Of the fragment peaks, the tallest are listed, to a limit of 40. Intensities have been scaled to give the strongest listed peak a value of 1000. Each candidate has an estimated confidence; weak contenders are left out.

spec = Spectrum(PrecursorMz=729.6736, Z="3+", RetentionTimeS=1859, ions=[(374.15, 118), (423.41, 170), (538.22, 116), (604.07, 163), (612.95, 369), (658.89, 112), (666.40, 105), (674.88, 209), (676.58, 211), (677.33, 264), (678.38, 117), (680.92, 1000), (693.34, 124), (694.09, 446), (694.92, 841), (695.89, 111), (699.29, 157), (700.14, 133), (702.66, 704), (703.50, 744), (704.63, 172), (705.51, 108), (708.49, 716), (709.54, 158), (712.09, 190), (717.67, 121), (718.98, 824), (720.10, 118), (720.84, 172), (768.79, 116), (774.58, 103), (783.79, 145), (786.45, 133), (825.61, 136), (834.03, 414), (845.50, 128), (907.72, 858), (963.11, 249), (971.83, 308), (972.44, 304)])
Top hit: FPEFTEPDESYHGIVYTR [secure, 99%]
Mods: none
Calculated mass: 2185.9956 Da
Precursor error: +1.5 ppm
Explained intensity: 47%
Neutral mass: 2185.999 Da
Residues the ladder does not order: P7-D8, E9-Y11, V15-R18
Explained peaks: b3 at 374.15, y7++ at 423.41, y4 at 538.22, y10++ at 612.95, y17+++ at 680.92, y6 at 708.49, y6 isotope at 709.54, y12++ at 718.98, b13++ at 768.79, y13++ at 783.79, y14++ at 834.03, y7 at 845.50, y15++ at 907.72, y16++ at 971.83

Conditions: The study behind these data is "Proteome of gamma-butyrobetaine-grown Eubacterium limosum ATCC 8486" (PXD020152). The sample originates from Eubacterium limosum. Recorded for this sample: strain: ATCC 8486; genome: CP019962.1; material: cells; treatment: gamma-butyrobetaine as growth substrate; dose: 50 mM; medium: defined anaerobic low salt medium. enzyme=trypsin. The instrument was Orbitrap Fusion. Fragment m/z values are accurate only to about 0.5.